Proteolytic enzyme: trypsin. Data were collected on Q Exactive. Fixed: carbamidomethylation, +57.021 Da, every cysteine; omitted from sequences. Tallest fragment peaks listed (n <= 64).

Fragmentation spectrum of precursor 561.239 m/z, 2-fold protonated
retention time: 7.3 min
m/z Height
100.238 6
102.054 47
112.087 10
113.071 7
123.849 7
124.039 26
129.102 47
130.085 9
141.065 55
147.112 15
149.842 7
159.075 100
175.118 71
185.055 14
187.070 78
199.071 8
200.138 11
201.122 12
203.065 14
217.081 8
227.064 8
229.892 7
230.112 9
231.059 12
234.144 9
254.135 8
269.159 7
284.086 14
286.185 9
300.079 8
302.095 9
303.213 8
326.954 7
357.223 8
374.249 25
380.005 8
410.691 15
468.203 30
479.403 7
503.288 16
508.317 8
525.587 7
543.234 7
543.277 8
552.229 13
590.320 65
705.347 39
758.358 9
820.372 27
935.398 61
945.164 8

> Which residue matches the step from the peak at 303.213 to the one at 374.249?
Observed 71.036, residue mass 71.037, matched to alanine (A).

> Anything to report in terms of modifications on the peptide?
None.

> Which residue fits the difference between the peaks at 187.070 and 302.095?
Observed difference: 115.025. Matching residue: aspartate (D). Residue mass: 115.027.

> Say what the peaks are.
175.12 y1 +R
303.21 y2 +K
374.25 y3 +A
503.29 y4 +E
590.32 y5 +S
705.35 y6 +D
820.37 y7 +D
410.69 y7++
935.40 y8 +D
468.20 y8++
187.07 b2 +GE
302.10 b3 +D
286.19 y2-NH3
357.22 y3-NH3
284.09 b3-H2O
159.08 a2
552.23 parent-H2O++
185.06 internal DS-H2O
199.07 internal SE-H2O
200.14 internal AK
203.07 internal DS
217.08 internal SE
231.06 internal DD
102.05 Imm-E
112.09 Imm-R-NH3

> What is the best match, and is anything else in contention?
GEDDDSEAKR (0.99)

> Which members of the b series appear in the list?
b2 and b3.

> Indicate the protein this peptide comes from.
Bm7540 (Bm1_35060, A0A0H5SLJ5), residues 25 to 34.